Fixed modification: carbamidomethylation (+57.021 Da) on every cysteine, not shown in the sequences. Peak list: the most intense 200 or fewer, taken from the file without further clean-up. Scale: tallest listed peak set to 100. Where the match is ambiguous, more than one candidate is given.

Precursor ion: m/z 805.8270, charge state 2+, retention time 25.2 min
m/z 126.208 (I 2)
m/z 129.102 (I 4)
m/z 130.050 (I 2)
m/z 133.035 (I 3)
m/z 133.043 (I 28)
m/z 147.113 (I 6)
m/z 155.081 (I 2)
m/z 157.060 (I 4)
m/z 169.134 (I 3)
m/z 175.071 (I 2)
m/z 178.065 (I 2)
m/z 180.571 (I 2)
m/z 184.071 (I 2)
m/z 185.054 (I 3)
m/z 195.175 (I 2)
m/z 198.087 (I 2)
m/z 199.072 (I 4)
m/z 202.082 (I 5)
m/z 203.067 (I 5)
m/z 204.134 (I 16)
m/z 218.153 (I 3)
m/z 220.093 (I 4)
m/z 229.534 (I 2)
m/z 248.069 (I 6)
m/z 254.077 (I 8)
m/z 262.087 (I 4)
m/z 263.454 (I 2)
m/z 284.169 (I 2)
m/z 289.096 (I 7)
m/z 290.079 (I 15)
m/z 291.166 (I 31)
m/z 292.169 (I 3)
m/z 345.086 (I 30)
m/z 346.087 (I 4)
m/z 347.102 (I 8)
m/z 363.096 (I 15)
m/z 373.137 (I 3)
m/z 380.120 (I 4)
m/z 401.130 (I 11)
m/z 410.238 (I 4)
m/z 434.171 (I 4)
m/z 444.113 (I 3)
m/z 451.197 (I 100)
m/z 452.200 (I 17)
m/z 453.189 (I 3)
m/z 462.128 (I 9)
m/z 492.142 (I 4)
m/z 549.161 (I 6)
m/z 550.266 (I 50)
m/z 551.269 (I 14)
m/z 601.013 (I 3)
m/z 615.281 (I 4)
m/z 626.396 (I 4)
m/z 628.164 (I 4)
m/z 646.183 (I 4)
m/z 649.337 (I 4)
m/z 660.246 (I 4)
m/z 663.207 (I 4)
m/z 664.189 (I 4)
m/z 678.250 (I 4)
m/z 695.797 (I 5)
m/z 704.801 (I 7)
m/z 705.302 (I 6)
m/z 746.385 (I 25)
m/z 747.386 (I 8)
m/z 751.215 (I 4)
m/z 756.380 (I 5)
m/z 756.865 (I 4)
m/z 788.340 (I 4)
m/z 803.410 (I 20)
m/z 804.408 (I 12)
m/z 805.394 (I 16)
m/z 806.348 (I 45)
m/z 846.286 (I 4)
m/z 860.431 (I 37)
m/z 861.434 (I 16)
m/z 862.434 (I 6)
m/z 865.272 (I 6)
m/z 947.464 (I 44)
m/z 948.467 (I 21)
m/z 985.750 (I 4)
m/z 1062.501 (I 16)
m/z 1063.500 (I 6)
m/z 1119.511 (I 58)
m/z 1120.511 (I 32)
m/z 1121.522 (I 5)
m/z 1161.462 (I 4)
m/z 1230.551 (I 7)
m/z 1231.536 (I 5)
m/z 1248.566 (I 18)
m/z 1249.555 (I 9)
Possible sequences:
1) DSCQ[+0.9840]GDSGGPVVCSGK - 99%
Mods: deamidation on Q4
Precursor error: +2.9 ppm
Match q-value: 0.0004
Order taken from the database: D1-S2
Ion assignments:
147.11	y1
204.13	y2
291.17	y3
451.20	y4
550.27	y5
649.34	y6
746.39	y7
803.41	y8
860.43	y9
947.46	y10
1062.50	y11
1119.51	y12
1248.57	y13
704.80	y14++
203.07	b2
363.10	b3
492.14	b4
549.16	b5
664.19	b6
751.22	b7
865.27	b9
129.10	y1-H2O
434.17	y4-NH3
1230.55	y13-H2O
1231.54	y13-NH3
695.80	y14-H2O++
185.05	b2-H2O
345.09	b3-H2O
646.18	b6-H2O
175.07	a2
155.08	int(GP)
184.07	int(SGG-H2O)
202.08	int(SGG)
248.07	int(SC)
262.09	int(CQ[+0.9840]-CO)
290.08	int(CQ[+0.9840])
347.10	int(CQ[+0.9840]G)
462.13	int(CQ[+0.9840]GD)
133.04	immonium C(cam)
292.17	y3 iso1
346.09	b3-H2O iso1
452.20	y4 iso1
551.27	y5 iso1
705.30	y14++ iso1
747.39	y7 iso1
804.41	y8 iso1
861.43	y9 iso1
862.43	y9 iso2
948.47	y10 iso1
1063.50	y11 iso1
1120.51	y12 iso1
1121.52	y12 iso2

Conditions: This one is from Mus musculus. Retinal proteomes of inherited retinal degeneration mouse models were compared with age- and sex-matched wild-type mice to find shared disease pathways and possible drug targets in retinitis pigmentosa. This set holds the rd10 cohort reared in darkness to postnatal day 28, then moved to cyclic light and sampled at postnatal day 38, with 6 rd10 and 6 wild-type retinas analysed by data-dependent acquisition. Conditions of this sample: material: retina; genotype: wild type; health: healthy; time: postnatal day 38; setting: dark rearing to postnatal day 28, then cyclic light rearing for 9 days; sex: male. Digestion protease: trypsin. Acquisition details: instrument Q Exactive, fragmentation HCD.